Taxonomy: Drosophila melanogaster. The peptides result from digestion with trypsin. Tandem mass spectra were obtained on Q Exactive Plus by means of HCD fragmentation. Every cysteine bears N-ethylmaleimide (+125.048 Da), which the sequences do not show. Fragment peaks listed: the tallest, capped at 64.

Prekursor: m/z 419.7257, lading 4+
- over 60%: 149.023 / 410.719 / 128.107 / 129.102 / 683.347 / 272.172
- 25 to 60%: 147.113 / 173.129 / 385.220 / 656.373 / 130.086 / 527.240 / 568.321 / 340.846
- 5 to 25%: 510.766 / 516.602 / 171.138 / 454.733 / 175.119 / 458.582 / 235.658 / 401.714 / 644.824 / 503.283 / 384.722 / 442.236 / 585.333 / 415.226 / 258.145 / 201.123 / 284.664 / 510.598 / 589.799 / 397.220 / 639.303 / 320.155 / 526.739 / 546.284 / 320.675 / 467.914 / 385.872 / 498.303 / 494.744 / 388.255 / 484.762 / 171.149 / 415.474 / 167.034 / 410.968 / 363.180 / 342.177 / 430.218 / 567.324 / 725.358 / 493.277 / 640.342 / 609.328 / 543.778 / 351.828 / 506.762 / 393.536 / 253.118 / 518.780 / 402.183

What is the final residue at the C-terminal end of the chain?
The residue is lysine (K).

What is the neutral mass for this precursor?
1674.874 Da, calculated as (m/z − 1.00728) × 4.

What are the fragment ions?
{"147.11": "y1 +K", "388.26": "y3 +IQ", "503.28": "y4 +D", "640.34": "y5 +H", "320.68": "y5++", "384.72": "y6++ +K", "442.24": "y7++ +D", "510.77": "y8++ +H", "340.85": "y8+++", "546.28": "y9++ +A", "589.80": "y10++ +S", "393.54": "y10+++", "385.22": "b3 +LRD", "498.30": "b4 +L", "585.33": "b5 +S", "656.37": "b6 +A", "397.22": "b7++ +H", "454.73": "b8++ +D", "518.78": "b9++ +K", "644.82": "b11++ +HD", "430.22": "b11+++", "467.91": "b12+++ +I", "510.60": "b13+++ +Q", "129.10": "y1-H2O", "130.09": "y1-NH3", "258.15": "y2-NH3", "567.32": "b5-H2O", "415.23": "parent-H2O++++", "415.47": "parent-NH3++++"}

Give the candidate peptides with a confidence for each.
{"LRDLSAHDKHDIQK": 0.99}

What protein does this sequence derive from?
Dynactin subunit 1 (DCTN1-p150, P13496), residues 400 to 413.

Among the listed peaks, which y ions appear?
y1, y3, y4, y5, y6, y7, y8, y9 and y10.

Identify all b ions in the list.
b3, b4, b5, b6, b7, b8, b9, b11, b12 and b13.